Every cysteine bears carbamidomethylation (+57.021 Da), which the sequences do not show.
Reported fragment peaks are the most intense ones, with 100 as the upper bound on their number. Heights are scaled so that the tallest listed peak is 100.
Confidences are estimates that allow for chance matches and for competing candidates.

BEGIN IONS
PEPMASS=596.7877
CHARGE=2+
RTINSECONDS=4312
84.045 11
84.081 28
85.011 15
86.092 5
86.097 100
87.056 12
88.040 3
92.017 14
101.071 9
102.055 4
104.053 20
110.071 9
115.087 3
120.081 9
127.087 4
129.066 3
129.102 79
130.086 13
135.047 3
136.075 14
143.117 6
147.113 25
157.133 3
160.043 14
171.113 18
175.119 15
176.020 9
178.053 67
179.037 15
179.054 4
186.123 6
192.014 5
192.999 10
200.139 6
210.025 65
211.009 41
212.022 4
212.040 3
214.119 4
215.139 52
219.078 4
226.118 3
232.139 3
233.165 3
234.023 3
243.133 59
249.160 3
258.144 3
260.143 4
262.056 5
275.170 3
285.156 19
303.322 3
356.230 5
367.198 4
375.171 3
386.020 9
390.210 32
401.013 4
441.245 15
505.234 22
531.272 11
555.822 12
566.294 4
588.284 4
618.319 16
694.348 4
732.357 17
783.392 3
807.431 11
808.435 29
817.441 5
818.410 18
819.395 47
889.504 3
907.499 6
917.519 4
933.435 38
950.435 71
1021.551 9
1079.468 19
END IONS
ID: IEMSNLDGTGR
How sure: 0.99
Lower-ranked matches: none
Chemical formula: C47H81N15O19S
Precursor error: +4.6 ppm
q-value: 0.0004
Protein: Nidogen (Ndg, A1Z877)
Position in protein: 1185-1195
Organism: Drosophila melanogaster
Measured neutral mass: 1191.561 Da
Residues whose order the peaks leave open: G8-T9
Ions assigned: 175.119: y_1 | 232.139: y_2 | 390.210: y_4 | 505.234: y_5 | 618.319: y_6 | 732.357: y_7 | 819.395: y_8 | 950.435: y_9 | 1079.468: y_10 | 243.133: b_2 | 215.139: a_2 | 84.045: imm. E-H2O | 86.097: imm. L/I | 87.056: imm. N | 88.040: imm. D | 102.055: imm. E | 104.053: imm. M

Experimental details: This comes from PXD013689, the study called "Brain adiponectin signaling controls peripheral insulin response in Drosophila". The sample was prepared from Drosophila melanogaster. The sample: material: whole larvae lysate; extract: anti-Myc immunoprecipitation. The peptides result from digestion with trypsin. The mass spectrometer was Q Exactive.